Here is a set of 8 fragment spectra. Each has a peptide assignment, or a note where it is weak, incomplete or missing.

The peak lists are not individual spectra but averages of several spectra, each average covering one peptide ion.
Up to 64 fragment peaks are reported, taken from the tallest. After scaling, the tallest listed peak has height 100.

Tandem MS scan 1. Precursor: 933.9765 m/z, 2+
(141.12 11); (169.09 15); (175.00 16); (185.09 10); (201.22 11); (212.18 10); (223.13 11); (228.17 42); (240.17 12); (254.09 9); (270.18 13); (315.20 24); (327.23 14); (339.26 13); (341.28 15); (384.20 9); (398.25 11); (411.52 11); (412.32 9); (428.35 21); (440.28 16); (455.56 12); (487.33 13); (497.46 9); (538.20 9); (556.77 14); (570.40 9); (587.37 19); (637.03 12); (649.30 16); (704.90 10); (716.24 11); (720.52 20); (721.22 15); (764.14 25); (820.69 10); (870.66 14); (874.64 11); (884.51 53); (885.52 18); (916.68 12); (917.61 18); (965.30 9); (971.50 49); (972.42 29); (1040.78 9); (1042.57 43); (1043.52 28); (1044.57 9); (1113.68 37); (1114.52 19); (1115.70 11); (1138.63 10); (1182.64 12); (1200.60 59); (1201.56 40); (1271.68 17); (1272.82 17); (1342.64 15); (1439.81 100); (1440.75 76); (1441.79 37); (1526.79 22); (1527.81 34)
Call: GAVLSPAASAASPAEFHQR (99%)
Identified fragments: y3+ (440.28) | y4+ (587.37) | y7+ (884.51) | y8+ (971.50) | y9+ (1042.57) | y10+ (1113.68) | y11+ (1200.60) | y12+ (1271.68) | y13+ (1342.64) | y14+ (1439.81) | y14++ (720.52) | y15+ (1526.79) | y15++ (764.14) | y16++ (820.69) | b3+ (228.17) | b4+ (341.28) | b5+ (428.35) | y4-NH3+ (570.40) | y11-H2O+ (1182.64) | a6+ (497.46) | y7+ M+1 (885.52) | y8+ M+1 (972.42) | y9+ M+1 (1043.52) | y10+ M+1 (1114.52) | y11+ M+1 (1201.56) | y12+ M+1 (1272.82) | y14+ M+1 (1440.75)

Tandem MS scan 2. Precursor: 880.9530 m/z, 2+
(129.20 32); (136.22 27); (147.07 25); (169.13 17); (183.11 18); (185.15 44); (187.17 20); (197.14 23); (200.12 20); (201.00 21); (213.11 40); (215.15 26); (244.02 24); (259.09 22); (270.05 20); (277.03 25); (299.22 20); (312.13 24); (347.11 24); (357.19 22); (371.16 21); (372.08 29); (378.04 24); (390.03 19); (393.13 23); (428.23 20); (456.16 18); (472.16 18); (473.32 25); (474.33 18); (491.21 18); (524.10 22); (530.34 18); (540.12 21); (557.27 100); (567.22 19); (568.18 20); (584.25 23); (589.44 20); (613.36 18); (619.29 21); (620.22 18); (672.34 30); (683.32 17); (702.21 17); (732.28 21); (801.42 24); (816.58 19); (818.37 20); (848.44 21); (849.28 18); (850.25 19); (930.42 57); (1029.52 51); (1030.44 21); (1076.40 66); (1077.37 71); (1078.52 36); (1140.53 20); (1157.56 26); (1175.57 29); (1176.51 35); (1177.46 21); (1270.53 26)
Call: ITEM(+15.99)LQVEEDPLTVK (99%)
Identified fragments: y1+ (147.07) | y3+ (347.11) | y5+ (557.27) | y6+ (672.34) | y7+ (801.42) | y8+ (930.42) | y9+ (1029.52) | y10+ (1157.56) | y11+ (1270.53) | b2+ (215.15) | b4+ (491.21) | b6+ (732.28) | y1-H2O+ (129.20) | y10-NH3+ (1140.53) | b2-H2O+ (197.14) | a2+ (187.17) | y9+ M+1 (1030.44)

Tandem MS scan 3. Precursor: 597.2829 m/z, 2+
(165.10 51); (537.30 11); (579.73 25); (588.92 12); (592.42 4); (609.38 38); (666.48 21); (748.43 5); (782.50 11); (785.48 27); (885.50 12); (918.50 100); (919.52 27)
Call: FQHDEQVYK (99%)
Identified fragments: y4+ (537.30) | y5+ (666.48) | y7+ (918.50) | b6+ (785.48) | y7+ M+1 (919.52)

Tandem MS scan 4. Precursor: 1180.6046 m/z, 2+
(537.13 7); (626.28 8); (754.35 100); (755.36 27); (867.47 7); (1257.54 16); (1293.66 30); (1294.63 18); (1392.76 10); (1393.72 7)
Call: FSDYGIEGVVPSELLPPEVNAK (60%)
Identified fragments: y7+ (754.35) | y8+ (867.47) | y12+ (1293.66) | y13+ (1392.76) | y7+ M+1 (755.36) | y12+ M+1 (1294.63) | y13+ M+1 (1393.72)

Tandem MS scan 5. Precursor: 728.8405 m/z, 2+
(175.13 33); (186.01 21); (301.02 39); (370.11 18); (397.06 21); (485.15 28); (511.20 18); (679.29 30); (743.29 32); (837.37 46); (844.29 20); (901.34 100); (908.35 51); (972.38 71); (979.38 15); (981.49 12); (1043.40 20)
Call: LADNAAGTFSGM(+15.99)SAK (90%)
Identified fragments: y7+ (743.29) | y8+ (844.29) | y9+ (901.34) | y10+ (972.38) | y11+ (1043.40) | b5+ (485.15) | b4-NH3+ (397.06)

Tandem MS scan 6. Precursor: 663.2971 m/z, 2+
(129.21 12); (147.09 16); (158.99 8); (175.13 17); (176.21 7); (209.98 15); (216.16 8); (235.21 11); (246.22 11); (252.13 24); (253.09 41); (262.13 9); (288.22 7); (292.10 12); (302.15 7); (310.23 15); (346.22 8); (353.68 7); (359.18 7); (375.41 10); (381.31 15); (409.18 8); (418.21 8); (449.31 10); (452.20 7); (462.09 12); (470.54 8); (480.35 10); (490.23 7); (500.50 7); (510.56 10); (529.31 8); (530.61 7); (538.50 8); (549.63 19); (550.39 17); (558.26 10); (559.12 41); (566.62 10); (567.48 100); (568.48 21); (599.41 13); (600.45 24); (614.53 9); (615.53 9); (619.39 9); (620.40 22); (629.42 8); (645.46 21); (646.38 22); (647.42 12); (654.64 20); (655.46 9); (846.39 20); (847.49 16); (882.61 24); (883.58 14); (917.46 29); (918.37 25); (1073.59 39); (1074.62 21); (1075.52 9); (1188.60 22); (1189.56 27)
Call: HDGVAGGSGYYSR (99%)
Identified fragments: y1+ (175.13) | y2+ (262.13) | y5+ (645.46) | y8+ (846.39) | y9+ (917.46) | y11+ (1073.59) | y12+ (1188.60) | b2+ (253.09) | b3+ (310.23) | b4+ (409.18) | b5+ (480.35) | b2-H2O+ (235.21) | b3-H2O+ (292.10) | b12-H2O++ (567.48) | a4+ (381.31) | a5+ (452.20) | y11+ M+1 (1074.62)

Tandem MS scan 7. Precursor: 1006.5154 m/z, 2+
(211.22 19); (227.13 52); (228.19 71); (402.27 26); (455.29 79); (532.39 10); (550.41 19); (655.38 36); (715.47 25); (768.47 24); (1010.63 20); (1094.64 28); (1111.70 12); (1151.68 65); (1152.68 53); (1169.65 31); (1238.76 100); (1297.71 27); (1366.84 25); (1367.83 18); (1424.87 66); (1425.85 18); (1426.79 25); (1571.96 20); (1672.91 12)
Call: INVDFGQSGYSPVVFINR (90%)
Identified fragments: y3+ (402.27) | y9+ (1094.64) | y10+ (1151.68) | y11+ (1238.76) | y12+ (1366.84) | b2+ (228.19) | y4-NH3+ (532.39) | b2-NH3+ (211.22) | y10+ M+1 (1152.68) | y12+ M+1 (1367.83)

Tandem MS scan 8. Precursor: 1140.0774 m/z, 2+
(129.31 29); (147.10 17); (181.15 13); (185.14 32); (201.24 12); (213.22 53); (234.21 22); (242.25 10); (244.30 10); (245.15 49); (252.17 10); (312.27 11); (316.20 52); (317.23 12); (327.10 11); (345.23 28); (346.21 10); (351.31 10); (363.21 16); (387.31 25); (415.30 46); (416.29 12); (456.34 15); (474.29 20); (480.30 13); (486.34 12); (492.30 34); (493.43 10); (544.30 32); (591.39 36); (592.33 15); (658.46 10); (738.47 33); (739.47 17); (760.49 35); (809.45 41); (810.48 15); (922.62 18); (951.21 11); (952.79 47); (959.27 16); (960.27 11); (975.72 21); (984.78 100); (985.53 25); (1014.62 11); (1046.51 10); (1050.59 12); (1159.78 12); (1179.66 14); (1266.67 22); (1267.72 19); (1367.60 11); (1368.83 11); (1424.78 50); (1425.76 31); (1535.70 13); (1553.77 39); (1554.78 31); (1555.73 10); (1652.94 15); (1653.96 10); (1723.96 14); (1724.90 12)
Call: IVVPM(+15.99)AVEGTSEQLAFVEESK (99%)
Identified fragments: y1+ (147.10) | y2+ (234.21) | y3+ (363.21) | y4+ (492.30) | y5+ (591.39) | y6+ (738.47) | y7+ (809.45) | y8+ (922.62) | y9+ (1050.59) | y10+ (1179.66) | y11+ (1266.67) | y12+ (1367.60) | y13+ (1424.78) | y14+ (1553.77) | y15+ (1652.94) | y16+ (1723.96) | y18++ (984.78) | b2+ (213.22) | b3+ (312.27) | y3-H2O+ (345.23) | y4-H2O+ (474.29) | y14-H2O+ (1535.70) | y18-H2O++ (975.72) | a2+ (185.14) | y4+ M+1 (493.43) | y5+ M+1 (592.33) | y6+ M+1 (739.47) | y7+ M+1 (810.48) | y11+ M+1 (1267.72) | y13+ M+1 (1425.76) | y14+ M+1 (1554.78) | y15+ M+1 (1653.96) | y16+ M+1 (1724.90)

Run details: Species sampled: Zea mays. Dissociation method: HCD. Fragments were measured at unit resolution, so match them within 0.5 m/z.